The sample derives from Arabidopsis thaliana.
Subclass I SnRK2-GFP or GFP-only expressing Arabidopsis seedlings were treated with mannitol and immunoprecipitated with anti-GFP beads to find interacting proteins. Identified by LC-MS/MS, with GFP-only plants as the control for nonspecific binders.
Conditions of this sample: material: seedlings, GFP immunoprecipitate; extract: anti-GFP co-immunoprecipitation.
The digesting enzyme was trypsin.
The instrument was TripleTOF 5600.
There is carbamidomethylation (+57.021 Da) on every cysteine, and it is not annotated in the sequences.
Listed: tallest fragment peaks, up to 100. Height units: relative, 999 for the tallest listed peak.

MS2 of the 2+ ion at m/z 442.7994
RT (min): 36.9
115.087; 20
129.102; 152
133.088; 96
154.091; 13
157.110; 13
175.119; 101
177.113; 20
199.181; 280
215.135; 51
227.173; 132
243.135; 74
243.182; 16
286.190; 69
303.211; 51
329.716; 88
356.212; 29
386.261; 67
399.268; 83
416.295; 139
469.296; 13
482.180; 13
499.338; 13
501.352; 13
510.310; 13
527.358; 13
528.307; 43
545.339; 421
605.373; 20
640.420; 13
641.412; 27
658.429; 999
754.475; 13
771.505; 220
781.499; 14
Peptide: LLLELKR
Reliability: near certain
Close rivals: none in contention
Modifications: none
Elemental formula: C41H77N11O10
Matched intensity: 84%
Bond coverage: 6 of 6
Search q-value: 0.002
Measured neutral mass: 883.584 Da
What each peak is:
  175.119 y1
  199.181 a2
  227.173 b2
  243.135 internal-LE
  286.190 y2-NH3
  303.211 y2
  329.716 y5²⁺
  386.261 y6²⁺
  399.268 y3-NH3
  416.295 y3
  469.296 b4
  528.307 y4-NH3
  545.339 y4
  640.420 y5-H2O
  658.429 y5
  754.475 y6-NH3
  771.505 y6